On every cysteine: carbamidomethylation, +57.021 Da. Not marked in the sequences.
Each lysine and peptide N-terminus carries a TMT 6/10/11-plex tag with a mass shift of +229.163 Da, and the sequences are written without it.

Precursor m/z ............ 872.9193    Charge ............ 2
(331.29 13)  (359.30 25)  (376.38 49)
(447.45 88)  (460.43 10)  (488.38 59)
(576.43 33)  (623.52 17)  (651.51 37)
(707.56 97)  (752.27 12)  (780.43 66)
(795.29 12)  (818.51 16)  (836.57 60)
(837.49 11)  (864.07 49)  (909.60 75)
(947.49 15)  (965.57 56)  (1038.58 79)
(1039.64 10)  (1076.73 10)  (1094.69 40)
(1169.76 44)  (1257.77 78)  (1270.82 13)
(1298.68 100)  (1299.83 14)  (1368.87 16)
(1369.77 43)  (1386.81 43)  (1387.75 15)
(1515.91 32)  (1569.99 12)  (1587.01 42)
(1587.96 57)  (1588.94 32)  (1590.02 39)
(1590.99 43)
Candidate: EQ(deam)YEEEMEAK - 99%
Modified residues: deamidation on Q2; Formula: C69[13C]8H119N13[15N]2O28S; Calculated mass: 1743.8279 Da; Error: -2.2 ppm; Cleavages seen: 9 of 9
Labelled peaks: a1 331.29, b1 359.30, y1 376.38, y2 447.45, a2 460.43, b2 488.38, y3 576.43, a3 623.52, b3 651.51, y4 707.56, b4 780.43, y5-H2O 818.51, y5 836.57, y5 isotope 837.49, p-H2O++ 864.07, b5 909.60, y6 965.57, b6 1038.58, b6 isotope 1039.64, y7-H2O 1076.73, y7 1094.69, b7 1169.76, y8 1257.77, b8 1298.68, b8 isotope 1299.83, b9 1369.77, y9 1386.81, y9 isotope 1387.75

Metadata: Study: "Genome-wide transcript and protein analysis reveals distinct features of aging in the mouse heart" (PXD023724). Species of origin: Mus musculus. Experimental condition: strain: Diversity Outbred; material: heart; mixed in run: 10 mice of ages 6, 12 and 18 months, both sexes. Digest: trypsin. Note that the data were acquired on Orbitrap Fusion with CID fragmentation. Low-resolution MS/MS; allow 0.5 m/z on fragment masses.